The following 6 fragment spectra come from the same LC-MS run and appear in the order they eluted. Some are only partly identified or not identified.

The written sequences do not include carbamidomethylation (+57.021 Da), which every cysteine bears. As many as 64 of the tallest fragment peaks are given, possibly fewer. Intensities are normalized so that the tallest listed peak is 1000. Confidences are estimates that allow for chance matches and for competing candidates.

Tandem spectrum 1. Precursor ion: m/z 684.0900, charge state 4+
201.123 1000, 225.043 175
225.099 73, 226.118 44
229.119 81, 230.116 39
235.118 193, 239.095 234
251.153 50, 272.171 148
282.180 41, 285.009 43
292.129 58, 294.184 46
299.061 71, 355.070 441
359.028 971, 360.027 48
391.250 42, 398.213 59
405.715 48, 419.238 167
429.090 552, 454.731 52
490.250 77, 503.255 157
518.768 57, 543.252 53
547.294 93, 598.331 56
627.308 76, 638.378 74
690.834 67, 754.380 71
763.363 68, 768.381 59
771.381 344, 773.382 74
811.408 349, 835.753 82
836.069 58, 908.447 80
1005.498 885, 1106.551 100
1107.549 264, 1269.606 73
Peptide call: DLPSGRPGTTGPAGAQYTPHSHQFPR via the M+1 peak
Chance of being right: 0.90
Calculated monoisotopic mass: 2731.3215 Da | Bond coverage: 11 of 25 | Precursor neutral mass: 2732.331 Da (M+1 peak) | Residues the ladder does not order: D1-L2, P3-A13, A15-Q16, S21-H22, P25-R26
Ions assigned: a2 201.123, y8 1005.498, y6 771.381, y9 isotope 1107.549, int PH 235.118, y3 419.238, y8 2+ 503.255, y2 272.171, y9 1106.551, y4 547.294, b2 229.119, y7 908.447, y12 3+ 490.250, int HS 225.099, y10 1269.606, y13 2+ 763.363, y11-NH3 2+ 690.834, int PSGR 398.213, int QY 292.129, y7 2+ 454.731, int GPA 226.118

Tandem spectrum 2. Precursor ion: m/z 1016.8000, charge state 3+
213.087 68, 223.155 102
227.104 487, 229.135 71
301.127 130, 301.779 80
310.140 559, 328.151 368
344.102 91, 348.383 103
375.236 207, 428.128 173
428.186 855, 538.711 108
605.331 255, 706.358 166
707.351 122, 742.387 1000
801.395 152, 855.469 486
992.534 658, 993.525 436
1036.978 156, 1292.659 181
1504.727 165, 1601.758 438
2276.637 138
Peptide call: GAPETLHSMFSQCPPDYHHIHTEISR via the M+1 peak
Chance of being right: 0.85
Close rivals: GAPETLHSMFSQ[Deamidated]CPPDYHHIHTEISR - 0.05
Calculated monoisotopic mass: 3046.3814 Da | Bond coverage: 9 of 25 | Precursor neutral mass: 3047.378 Da (M+1 peak) | Residues the ladder does not order: G1-H7, S8-C13, P15-D16, Y17-H18, T22-E23, I24-R26
Ions assigned (top candidate): y6 742.387, y8 992.534, int PPD 310.140, int PE 227.104, y7 855.469, y13 1601.758, int PET 328.151, y5 605.331, y3 375.236, y10 1292.659, b7 706.358, y12 1504.727, y13 2+ 801.395, int PD 213.087

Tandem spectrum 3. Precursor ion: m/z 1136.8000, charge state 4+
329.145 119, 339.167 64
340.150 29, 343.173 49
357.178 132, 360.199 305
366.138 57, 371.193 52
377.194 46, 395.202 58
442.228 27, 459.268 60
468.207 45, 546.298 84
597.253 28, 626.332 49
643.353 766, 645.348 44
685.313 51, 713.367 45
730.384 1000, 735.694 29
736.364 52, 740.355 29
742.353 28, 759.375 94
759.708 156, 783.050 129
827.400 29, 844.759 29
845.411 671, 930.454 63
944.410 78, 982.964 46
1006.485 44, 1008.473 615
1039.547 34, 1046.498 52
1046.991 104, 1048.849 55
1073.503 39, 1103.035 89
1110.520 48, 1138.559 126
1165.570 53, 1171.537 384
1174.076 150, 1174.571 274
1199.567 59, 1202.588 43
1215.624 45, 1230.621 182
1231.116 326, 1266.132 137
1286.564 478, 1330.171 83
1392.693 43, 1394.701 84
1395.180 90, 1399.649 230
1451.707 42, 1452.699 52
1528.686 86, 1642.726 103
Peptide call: KHEAFESDLAAHQDRVEQIAAIAQELNELDYYDSPSVNAR via the M+1 peak
Chance of being right: 0.80
Close rivals: KHEAFESDLAAHQDRVEQIAAIAQ[Deamidated]ELNELDYYDSPSVNAR - 0.05
Precursor neutral mass: 4543.171 Da (M+1 peak)
Ions assigned (top candidate): y7 730.384, y6 643.353, y8 845.411, y9 1008.473, y11 1286.564, y10 1171.537, b22 2+ isotope 1231.116, y3 360.199, b21 2+ isotope 1174.571, y12 1399.649, b22 2+ 1230.621, b20 3+ isotope 759.708, b21 2+ 1174.076, b23 2+ 1266.132, y7-NH3 2+ 357.178, b21 3+ 783.050, b20 2+ 1138.559, int AQE 329.145, b18 2+ isotope 1046.991, y14 1642.726, b20 3+ 759.375, b19 2+ 1103.035, y13 1528.686, b25 2+ 1394.701, y5 546.298, b24 2+ 1330.171, b8 944.410, y4 459.268, b11 1199.567, b3 395.202, b28 3+ 1048.849, b21-NH3 2+ 1165.570, int EQI 371.193, b18 2+ 1046.498, y3-NH3 343.173, y6-NH3 626.332, b10-H2O 1110.520, b3-H2O 377.194, y8-H2O 827.400, b19 3+ 735.694, b6 742.353, int EQIA 442.228

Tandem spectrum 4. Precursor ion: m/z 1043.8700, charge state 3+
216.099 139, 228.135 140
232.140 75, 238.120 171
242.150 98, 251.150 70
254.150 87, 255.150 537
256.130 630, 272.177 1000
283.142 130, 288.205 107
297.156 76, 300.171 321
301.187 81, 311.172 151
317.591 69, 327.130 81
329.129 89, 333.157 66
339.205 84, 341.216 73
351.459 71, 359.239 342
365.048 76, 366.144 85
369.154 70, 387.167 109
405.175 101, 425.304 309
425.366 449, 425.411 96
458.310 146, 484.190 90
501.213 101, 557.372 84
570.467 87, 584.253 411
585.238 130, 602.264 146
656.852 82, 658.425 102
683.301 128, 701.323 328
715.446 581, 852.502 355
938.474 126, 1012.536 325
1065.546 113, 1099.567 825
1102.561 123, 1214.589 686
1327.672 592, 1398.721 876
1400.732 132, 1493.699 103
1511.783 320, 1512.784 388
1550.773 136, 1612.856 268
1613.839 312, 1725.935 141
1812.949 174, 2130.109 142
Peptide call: WLPASMNTVSTQSLTLAIDSCHGTVVALR via the M+1 peak
Chance of being right: 0.65
Close rivals: WLPASMNTVSTQ[Deamidated]SLTLAIDSCHGTVVALR - 0.20
Precursor neutral mass: 3128.588 Da (M+1 peak)
Ions assigned (top candidate): a2 272.177, y13 1398.721, y10 1099.567, y11 1214.589, int PAS 256.130, y12 1327.672, y7 715.446, y14 isotope 1512.784, y8 852.502, y3 359.239, y9 1012.536, b2 300.171, y14 1511.783, y15 1612.856, y17 1812.949, int PAS-H2O 238.120, y4 458.310, int PASMNT 602.264, y16 1725.935, int NT 216.099, int PASM 387.167, y2 288.205, y6 658.425, int PASMN 501.213, y5 557.372

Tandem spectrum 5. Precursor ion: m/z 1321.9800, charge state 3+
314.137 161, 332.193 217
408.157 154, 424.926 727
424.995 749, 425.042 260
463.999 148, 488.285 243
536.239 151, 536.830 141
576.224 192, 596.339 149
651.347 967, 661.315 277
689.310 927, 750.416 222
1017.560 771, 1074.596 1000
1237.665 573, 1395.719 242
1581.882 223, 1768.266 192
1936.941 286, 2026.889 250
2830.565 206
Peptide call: YMGSHIPESPLQFYVNYPNSGSVSAYGPGLVYGVANK via the M+1 peak
Chance of being right: 0.85
Calculated monoisotopic mass: 3961.8985 Da | Bond coverage: 9 of 36 | Precursor neutral mass: 3962.918 Da (M+1 peak) | Residues the ladder does not order: Y1-H5, P7-V23, S24-A25, G27-L30, G33-V34, A35-K37
Ions assigned: y11 1074.596, y6 651.347, b6 689.310, y12 1237.665, a6 661.315, y5 488.285, y14 1395.719, y7 750.416, y3 332.193, b5 576.224, int PES 314.137

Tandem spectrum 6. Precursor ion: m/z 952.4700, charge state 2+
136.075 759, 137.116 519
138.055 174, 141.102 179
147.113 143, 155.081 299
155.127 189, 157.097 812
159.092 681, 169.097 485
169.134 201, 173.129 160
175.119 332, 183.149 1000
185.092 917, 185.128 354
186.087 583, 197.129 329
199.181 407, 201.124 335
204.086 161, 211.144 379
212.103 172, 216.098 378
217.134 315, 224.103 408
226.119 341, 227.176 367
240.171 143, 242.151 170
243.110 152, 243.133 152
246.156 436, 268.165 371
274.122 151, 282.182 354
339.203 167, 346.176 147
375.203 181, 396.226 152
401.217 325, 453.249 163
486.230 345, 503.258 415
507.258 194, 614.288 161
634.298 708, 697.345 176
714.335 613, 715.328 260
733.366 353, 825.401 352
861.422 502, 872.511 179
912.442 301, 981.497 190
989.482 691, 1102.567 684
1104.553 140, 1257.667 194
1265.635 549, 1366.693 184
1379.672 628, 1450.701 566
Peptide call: NAGPIANYLQQVMQEAR via the M+1 peak
Chance of being right: 0.85
Calculated monoisotopic mass: 1901.9418 Da | Bond coverage: 14 of 16 | Precursor neutral mass: 1902.925 Da (M+1 peak) | Residues the ladder does not order: N1-A2, P4-I5
Ions assigned: Imm-Y 136.075, y5 634.298, y8 989.482, y9 1102.567, y11 1379.672, b2 186.087, y12 1450.701, y10 1265.635, y7 861.422, y2 246.156, y4 503.258, int GPI 268.165, int PIA 282.182, y6 733.366, y4-NH3 486.230, int AGP 226.119, y1 175.119, b6-NH3 507.258, y3 375.203, int AGPI 339.203, b5 453.249, int PIAN 396.226, b3 243.110

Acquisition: The material is from Homo sapiens. Sample details: material: eutopic endometrial stromal cells; method: SILAC spike-in standard, Q Exactive LC-MS/MS. Enzymatic digestion was performed using trypsin. Spectra were acquired by HCD fragmentation.